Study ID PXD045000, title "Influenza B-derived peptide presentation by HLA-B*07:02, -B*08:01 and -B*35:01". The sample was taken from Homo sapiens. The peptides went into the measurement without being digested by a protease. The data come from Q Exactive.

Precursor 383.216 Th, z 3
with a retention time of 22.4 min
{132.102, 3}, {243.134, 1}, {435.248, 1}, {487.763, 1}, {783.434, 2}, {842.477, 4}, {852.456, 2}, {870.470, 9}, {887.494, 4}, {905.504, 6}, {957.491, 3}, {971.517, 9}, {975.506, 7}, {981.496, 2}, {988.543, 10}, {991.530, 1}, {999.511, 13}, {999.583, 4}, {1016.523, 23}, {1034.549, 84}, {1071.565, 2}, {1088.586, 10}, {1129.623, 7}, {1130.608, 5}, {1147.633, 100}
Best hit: RPRRSFSEL
ID confidence: 0.90
Runners-up: none
Modified residues: none
Formula: C49H82N18O14
Calculated mass: 1146.6258 Da
Intensity explained: 54%
Bonds covered: 3 of 8
From protein: Signal-induced proliferation-associated protein 1 (SIPA1, Q96FS4)
Protein positions: 766-774
Observed mass: 1146.626 Da
Order not fixed by the main ion series: P2-S7
Peaks accounted for: 132.102: y_1+ | 991.530: y_8+ | 887.494: b_7+ | 1016.523: b_8+ | 243.134: y_2-H2O+ | 487.763: y_8-NH3++ | 783.434: b_6-NH3+ | 870.470: b_7-NH3+ | 435.248: b_7-H2O++ | 999.511: b_8-NH3+ | 988.543: a_8+ | 1147.633: prec+